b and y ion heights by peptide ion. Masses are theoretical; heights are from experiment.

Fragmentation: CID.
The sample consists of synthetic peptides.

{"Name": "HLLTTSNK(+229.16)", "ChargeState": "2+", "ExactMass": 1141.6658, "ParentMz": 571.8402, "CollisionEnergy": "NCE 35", "peaks": {"233.145": [2, "b4^2+"], "251.150": [57, "b2"], "339.703": [1, "y4^2+"], "364.234": [12, "b3"], "376.276": [19, "y1"], "390.227": [2, "y5^2+"], "446.769": [3, "y6^2+"], "465.282": [8, "b4"], "490.319": [19, "y2"], "503.311": [6, "y7^2+"], "566.330": [5, "b5"], "577.351": [12, "y3"], "653.362": [9, "b6"], "678.398": [30, "y4"], "767.405": [4, "b7"], "779.446": [58, "y5"], "892.530": [100, "y6"], "1005.614": [6, "y7"]}}

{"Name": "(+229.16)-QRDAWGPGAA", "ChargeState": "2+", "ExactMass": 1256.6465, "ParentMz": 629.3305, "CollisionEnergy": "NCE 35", "peaks": {"315.166": [30, "y4"], "358.229": [7, "b1"], "372.188": [18, "y5"], "443.740": [7, "b5^2+"], "450.720": [2, "y9^2+"], "472.251": [27, "b6^2+"], "514.330": [11, "b2"], "520.777": [17, "b7^2+"], "549.288": [64, "b8^2+"], "558.267": [14, "y6"], "584.807": [100, "b9^2+"], "700.394": [10, "b4"], "744.331": [3, "y8"], "886.473": [22, "b5"], "900.432": [7, "y9"], "943.495": [22, "b6"], "1097.569": [1, "b8"]}}

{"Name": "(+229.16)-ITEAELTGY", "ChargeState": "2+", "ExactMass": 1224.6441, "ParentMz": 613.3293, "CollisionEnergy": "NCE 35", "peaks": {"182.081": [21, "y1"], "239.103": [32, "y2"], "340.150": [53, "y3"], "343.254": [11, "b1"], "444.302": [16, "b2"], "453.234": [26, "y4"], "573.345": [32, "b3"], "582.277": [90, "y5"], "644.382": [21, "b4"], "653.314": [21, "y6"], "773.424": [47, "b5"], "782.357": [5, "y7"], "883.404": [5, "y8"], "886.508": [100, "b6"], "987.556": [84, "b7"], "1044.578": [47, "b8"]}}

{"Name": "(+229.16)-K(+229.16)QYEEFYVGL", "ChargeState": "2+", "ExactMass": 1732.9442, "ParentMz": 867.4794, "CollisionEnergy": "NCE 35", "peaks": {"568.821": [14, "b5^2+"], "587.428": [1, "b1"], "642.355": [38, "b6^2+"], "715.487": [2, "b2"], "723.887": [100, "b7^2+"], "773.421": [94, "b8^2+"], "801.932": [35, "b9^2+"], "1007.593": [2, "b4"], "1136.635": [2, "b5"], "1283.704": [3, "b6"], "1446.767": [2, "b7"]}}

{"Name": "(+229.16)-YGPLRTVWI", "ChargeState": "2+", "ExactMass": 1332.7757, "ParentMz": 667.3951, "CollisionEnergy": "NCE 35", "peaks": {"318.181": [11, "y2"], "393.234": [26, "b1"], "394.245": [5, "y6^2+"], "408.750": [28, "b5^2+"], "442.771": [2, "y7^2+"], "450.255": [34, "b2"], "459.274": [20, "b6^2+"], "471.282": [2, "y8^2+"], "508.808": [45, "b7^2+"], "518.297": [5, "y4"], "547.308": [2, "b3"], "601.848": [100, "b8^2+"], "660.392": [11, "b4"], "674.398": [3, "y5"], "787.482": [2, "y6"], "816.493": [6, "b5"], "884.535": [19, "y7"], "917.541": [3, "b6"], "941.557": [62, "y8"], "1016.609": [23, "b7"], "1202.688": [5, "b8"]}}

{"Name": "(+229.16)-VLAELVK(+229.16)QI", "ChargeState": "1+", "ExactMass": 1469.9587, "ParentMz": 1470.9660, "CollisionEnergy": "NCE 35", "peaks": {"442.323": [4, "b2"], "513.360": [5, "b3"], "617.418": [19, "y3"], "642.402": [24, "b4"], "716.487": [9, "y4"], "755.486": [32, "b5"], "829.571": [12, "y5"], "854.555": [35, "b6"], "958.613": [7, "y6"], "1029.651": [10, "y7"], "1142.735": [20, "y8"], "1211.813": [100, "b7"], "1339.871": [94, "b8"]}}

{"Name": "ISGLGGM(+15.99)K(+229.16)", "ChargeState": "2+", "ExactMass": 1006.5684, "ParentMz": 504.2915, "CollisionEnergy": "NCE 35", "peaks": {"201.123": [5, "b2"], "258.145": [15, "b3"], "319.181": [15, "y4^2+"], "371.229": [18, "b4"], "375.723": [16, "y5^2+"], "376.276": [58, "y1"], "404.233": [72, "y6^2+"], "428.250": [13, "b5"], "447.749": [56, "y7^2+"], "485.272": [25, "b6"], "523.311": [15, "y2"], "580.333": [37, "y3"], "632.307": [11, "b7"], "637.354": [100, "y4"], "750.438": [3, "y5"], "807.460": [8, "y6"], "894.492": [1, "y7"]}}

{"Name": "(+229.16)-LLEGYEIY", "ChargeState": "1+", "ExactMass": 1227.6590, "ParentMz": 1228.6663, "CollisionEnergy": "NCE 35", "peaks": {"456.338": [7, "b2"], "585.381": [20, "b3"], "642.402": [12, "b4"], "805.466": [28, "b5"], "886.419": [1, "y7"], "934.508": [100, "b6"], "1047.592": [96, "b7"]}}

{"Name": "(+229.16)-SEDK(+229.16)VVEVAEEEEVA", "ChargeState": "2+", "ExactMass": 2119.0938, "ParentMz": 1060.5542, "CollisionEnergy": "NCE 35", "peaks": {"446.245": [1, "b2"], "561.272": [8, "b3"], "623.358": [6, "b7^2+"], "672.892": [7, "b8^2+"], "708.411": [7, "b9^2+"], "772.932": [15, "b10^2+"], "837.935": [21, "y13^2+"], "901.975": [19, "b12^2+"], "902.457": [13, "y14^2+"], "918.530": [1, "b4"], "966.496": [100, "b13^2+"], "1016.030": [59, "b14^2+"], "1017.598": [4, "b5"], "1116.667": [4, "b6"], "1245.709": [4, "b7"], "1344.777": [4, "b8"], "1415.815": [3, "b9"], "1544.857": [1, "b10"], "1559.837": [3, "y12"]}}

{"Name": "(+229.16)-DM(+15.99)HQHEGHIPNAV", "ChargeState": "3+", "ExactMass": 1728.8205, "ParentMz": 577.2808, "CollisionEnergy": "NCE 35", "peaks": {"345.197": [8, "b1"], "379.179": [3, "b4^2+"], "400.219": [24, "y4"], "447.708": [2, "b5^2+"], "512.229": [4, "b6^2+"], "513.303": [4, "y5"], "540.740": [3, "b7^2+"], "551.275": [2, "y10^2+"], "609.270": [42, "b8^2+"], "619.805": [4, "y11^2+"], "629.291": [3, "b3"], "665.812": [100, "b9^2+"], "693.323": [10, "y12^2+"], "707.383": [1, "y7"], "714.338": [1, "b10^2+"], "757.350": [2, "b4"], "771.359": [7, "b11^2+"], "806.878": [7, "b12^2+"], "836.426": [1, "y8"], "973.485": [2, "y9"]}}

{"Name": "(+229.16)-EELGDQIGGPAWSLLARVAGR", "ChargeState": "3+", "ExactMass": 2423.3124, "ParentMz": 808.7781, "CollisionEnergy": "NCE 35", "peaks": {"303.178": [2, "y3"], "359.213": [11, "b1"], "402.246": [5, "y4"], "428.280": [2, "y8^2+"], "471.796": [2, "y9^2+"], "488.255": [19, "b2"], "564.835": [4, "y10^2+"], "600.354": [2, "y11^2+"], "601.339": [11, "b3"], "629.384": [2, "y6"], "648.880": [9, "y12^2+"], "658.361": [9, "b4"], "677.391": [8, "y13^2+"], "705.902": [19, "y14^2+"], "742.468": [6, "y7"], "762.444": [11, "y15^2+"], "773.388": [100, "b5"], "826.473": [78, "y16^2+"], "855.552": [1, "y8"], "883.987": [6, "y17^2+"], "901.446": [23, "b6"], "912.497": [31, "y18^2+"], "942.584": [4, "y9"], "969.039": [44, "y19^2+"], "1012.044": [9, "b17^2+"], "1014.531": [13, "b7"], "1033.561": [14, "y20^2+"], "1061.578": [4, "b18^2+"], "1071.552": [11, "b8"], "1097.097": [7, "b19^2+"], "1125.608": [28, "b20^2+"], "1128.573": [18, "b9"], "1296.663": [8, "b11"], "1410.796": [2, "y14"], "1482.743": [1, "b12"]}}

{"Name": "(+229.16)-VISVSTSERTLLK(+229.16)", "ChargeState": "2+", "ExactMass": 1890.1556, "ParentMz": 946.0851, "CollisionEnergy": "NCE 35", "peaks": {"329.239": [56, "b1"], "376.276": [100, "y1"], "442.323": [44, "b2"], "489.360": [38, "y2"], "529.355": [56, "b3"], "602.444": [19, "y3"], "628.423": [38, "b4"], "632.377": [12, "y9^2+"], "645.367": [12, "b10^2+"], "701.909": [25, "b11^2+"], "703.492": [25, "y4"], "715.455": [38, "b5"], "725.427": [12, "y11^2+"], "758.451": [50, "b12^2+"], "781.969": [31, "y12^2+"], "816.503": [31, "b6"], "859.593": [81, "y5"], "903.535": [56, "b7"], "988.635": [19, "y6"], "1032.578": [25, "b8"], "1075.667": [19, "y7"], "1176.715": [31, "y8"], "1188.679": [19, "b9"], "1263.747": [81, "y9"], "1362.815": [19, "y10"], "1402.810": [25, "b11"], "1449.847": [62, "y11"], "1515.894": [56, "b12"], "1562.932": [44, "y12"]}}